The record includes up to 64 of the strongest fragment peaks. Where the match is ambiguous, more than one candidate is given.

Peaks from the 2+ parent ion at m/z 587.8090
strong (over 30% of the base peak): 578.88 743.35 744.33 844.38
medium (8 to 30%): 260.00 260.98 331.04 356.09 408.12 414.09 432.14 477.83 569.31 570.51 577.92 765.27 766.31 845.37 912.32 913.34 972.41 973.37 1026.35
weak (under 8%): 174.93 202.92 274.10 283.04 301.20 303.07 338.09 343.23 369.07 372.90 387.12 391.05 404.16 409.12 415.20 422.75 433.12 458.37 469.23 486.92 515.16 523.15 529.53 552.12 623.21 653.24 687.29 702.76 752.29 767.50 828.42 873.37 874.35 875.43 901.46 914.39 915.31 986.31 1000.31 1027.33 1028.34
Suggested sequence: AMGATPMQIVR [confident]
Calculated monoisotopic mass: 1173.5998 Da
Precursor error: +3.1 ppm
Explained intensity: 64%
Residues whose order the peaks leave open: A1-M2, P6-M7
Fragment assignments: 202.92 = b2; 260.00 = b3; 274.10 = y2; 303.07 = a4; 331.04 = b4; 369.07 = y3-18; 387.12 = y3; 414.09 = b5-18; 415.20 = b5-18 13C; 422.75 = y7^2; 432.14 = b5; 433.12 = b5 13C; 477.83 = y9-18^2; 515.16 = y4; 578.88 = prec-18^2; 743.35 = y6; 744.33 = y6 13C; 844.38 = y7; 845.37 = y7 13C; 873.37 = a9; 901.46 = b9; 972.41 = y9; 973.37 = y9 13C; 1000.31 = b10

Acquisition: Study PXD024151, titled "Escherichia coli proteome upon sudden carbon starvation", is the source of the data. Sample organism: Escherichia coli. Recorded for this sample: material: cells. Digestion: trypsin. Instrument and fragmentation method: LTQ Orbitrap Elite, CID. Expect fragment mass errors of up to 0.5 m/z.